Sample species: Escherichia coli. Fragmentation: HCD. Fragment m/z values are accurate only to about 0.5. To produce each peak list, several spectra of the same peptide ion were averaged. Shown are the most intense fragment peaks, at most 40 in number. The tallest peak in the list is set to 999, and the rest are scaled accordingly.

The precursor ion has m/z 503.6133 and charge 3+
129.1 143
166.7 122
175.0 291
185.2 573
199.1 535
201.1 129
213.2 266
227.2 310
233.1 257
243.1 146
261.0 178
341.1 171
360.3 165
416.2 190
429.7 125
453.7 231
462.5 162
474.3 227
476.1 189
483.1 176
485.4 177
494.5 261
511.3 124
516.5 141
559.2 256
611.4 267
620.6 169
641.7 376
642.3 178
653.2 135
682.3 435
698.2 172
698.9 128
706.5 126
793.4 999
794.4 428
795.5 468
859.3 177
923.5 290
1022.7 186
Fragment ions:
175.0: y1 +R
474.3: y4 +LAD
611.4: y5 +H
682.3: y6 +A
795.5: y7 +L
923.5: y8 +Q
462.5: y8++
1022.7: y9 +V
641.7: y11++ +EM
227.2: b2 +LL
199.1: a2
Plausible peptides:
- LLEMVQLAHLADR: 0.99
Formula: C66H113N19O19S; Calculated mass: 1507.8181 Da; Intensity explained: 35%; Cleavages seen: 8 of 12; Protein match: Sulfate/thiosulfate import ATP-binding protein CysA (cysA, P16676); Order taken from the database: E3-M4, L10-D12